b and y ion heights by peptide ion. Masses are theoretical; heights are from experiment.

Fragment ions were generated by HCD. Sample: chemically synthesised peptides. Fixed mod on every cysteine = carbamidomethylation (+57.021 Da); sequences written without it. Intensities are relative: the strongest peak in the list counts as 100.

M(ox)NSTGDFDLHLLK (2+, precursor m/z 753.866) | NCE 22
147.11	22	y1
260.20	36	y2
262.09	84	b2
349.12	45	b3
373.28	14	y3
450.17	16	b4
510.34	30	y4
622.21	18	b6
623.33	14	y11++
623.42	35	y5
885.52	17	y7
1000.55	13	y8
1057.57	71	y9
1158.62	100	y10
1245.65	58	y11
1247.54	35	b11
1360.62	14	b12

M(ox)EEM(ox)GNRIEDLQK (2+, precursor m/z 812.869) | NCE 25
388.26	100	y3
674.83	33	y11++
739.82	67	b12++
1237.48	67	b10
1350.57	33	b11

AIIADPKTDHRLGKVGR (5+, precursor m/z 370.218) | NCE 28
166.11	2	y3++
175.12	3	y1
185.13	22	b2
232.14	9	y2
298.21	4	b3
308.19	88	y8+++
331.21	7	y3
380.22	7	y10+++
393.26	4	y7++
422.92	11	y11+++
455.27	100	y12+++
461.79	75	y8++
493.61	4	y13+++
517.29	18	y14+++
519.30	4	y9++
554.98	2	y15+++
569.83	24	y10++
629.41	1	y6
633.87	8	y11++
682.40	7	y12++

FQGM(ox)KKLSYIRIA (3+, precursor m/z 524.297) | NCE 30
203.14	2	y2
276.13	8	b2
318.20	1	y5++
333.16	3	b3
359.24	6	y3
361.71	3	y6++
368.69	2	b6++
418.26	1	y7++
425.24	13	b7++
468.75	4	b8++
472.32	19	y4
546.35	8	y9++
550.28	3	b9++
619.87	10	y10++
635.39	23	y5
648.38	67	y11++
684.88	1	b11++
722.42	100	y6
736.38	6	b6
835.50	18	y7
963.60	5	y8
1091.69	1	y9

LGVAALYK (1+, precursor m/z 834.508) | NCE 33
147.11	19	y1
171.11	4	b2
270.18	24	b3
310.18	48	y2
341.22	28	b4
412.26	100	b5
423.26	42	y3
494.30	36	y4
525.34	33	b6
565.33	29	y5
664.40	6	y6
688.40	8	b7
721.42	8	y7

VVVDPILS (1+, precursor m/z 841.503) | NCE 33
199.14	91	b2
219.13	23	y2
298.21	11	b3
332.22	4	y3
413.24	57	b4
429.27	100	y4
510.29	45	b5
544.30	11	y5
623.38	35	b6
736.46	16	b7

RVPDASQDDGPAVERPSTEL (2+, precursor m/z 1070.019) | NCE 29
256.18	6	b2
468.26	54	b4
539.29	2	b5
546.28	8	y5
626.33	2	b6
702.38	9	y6
797.38	22	b15++
831.42	2	y7
869.41	33	b8
889.43	2	b17++
942.43	2	y18++
984.44	95	b9
991.97	2	y19++
1004.47	14	b19++
1041.46	5	b10
1098.58	3	y10
1155.60	100	y11
1209.55	3	b12
1270.63	27	y12
1308.62	3	b13
1437.66	6	b14
1600.74	3	y15
1671.78	21	y16

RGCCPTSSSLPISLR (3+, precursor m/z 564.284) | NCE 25
175.12	2	y1
293.19	34	y5++
349.73	2	y6++
366.65	11	b6++
375.24	5	y3
410.17	4	b7++
453.68	2	b8++
488.32	4	y4
497.20	2	b9++
534.19	12	b4
553.74	1	b10++
579.33	1	y11++
585.37	100	y5
698.46	6	y6
732.29	6	b6
785.49	7	y7
819.32	4	b7
872.52	6	y8
906.36	2	b8
959.55	6	y9
993.39	9	b9
1106.47	6	b10

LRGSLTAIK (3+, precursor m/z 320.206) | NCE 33
147.11	82	y1
216.64	1	y4++
260.20	43	y2
270.19	12	b2
314.69	2	b6++
327.21	26	b3
331.23	34	y3
414.25	100	b4
432.28	31	y4
527.33	31	b5
628.38	2	b6